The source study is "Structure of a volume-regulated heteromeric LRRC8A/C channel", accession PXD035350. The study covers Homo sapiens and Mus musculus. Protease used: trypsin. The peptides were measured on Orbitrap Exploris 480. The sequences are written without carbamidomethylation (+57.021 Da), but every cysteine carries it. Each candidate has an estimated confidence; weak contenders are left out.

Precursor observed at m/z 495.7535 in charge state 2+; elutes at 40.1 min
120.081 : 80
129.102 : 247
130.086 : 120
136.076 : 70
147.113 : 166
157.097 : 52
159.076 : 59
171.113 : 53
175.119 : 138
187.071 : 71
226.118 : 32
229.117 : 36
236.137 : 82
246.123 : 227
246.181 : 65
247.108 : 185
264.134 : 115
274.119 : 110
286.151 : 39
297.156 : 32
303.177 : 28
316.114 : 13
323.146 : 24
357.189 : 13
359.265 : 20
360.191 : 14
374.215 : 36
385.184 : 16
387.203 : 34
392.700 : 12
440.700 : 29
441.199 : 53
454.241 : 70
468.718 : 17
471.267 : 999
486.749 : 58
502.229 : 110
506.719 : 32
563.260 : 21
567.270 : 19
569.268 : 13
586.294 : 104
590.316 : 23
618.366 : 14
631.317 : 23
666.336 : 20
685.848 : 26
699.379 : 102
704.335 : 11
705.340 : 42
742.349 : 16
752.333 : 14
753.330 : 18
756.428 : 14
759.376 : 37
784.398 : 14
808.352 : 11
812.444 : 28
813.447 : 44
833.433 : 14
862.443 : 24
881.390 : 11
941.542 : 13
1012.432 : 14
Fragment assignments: y1 175.119, y2 303.177, y3 374.215, y4 471.267, y4^2 236.137, y5 586.294, y6 699.379, y7 862.443, y2-NH3 286.151, y3-NH3 357.189, y4-NH3 454.241, y5-NH3 569.268, b2-H2O 274.119, b3-H2O 387.203, b4-H2O 502.229, a2 264.134, precursor-H2O^2 486.749, internal LD 229.117, internal PAQ 297.156, imm. Y 136.076
First choice: QYLDPAQR, probability 0.99
Modified residues: none
Formula: C43H67N13O14
Monoisotopic mass: 989.4930 Da
Precursor error: -0.6 ppm
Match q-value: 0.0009
Protein: Methyltransferase-like 26 (METTL26, Q96S19)
Position in protein: 20-27
Organism: Homo sapiens
Measured neutral mass: 989.492 Da
Order not shown by the fragments: none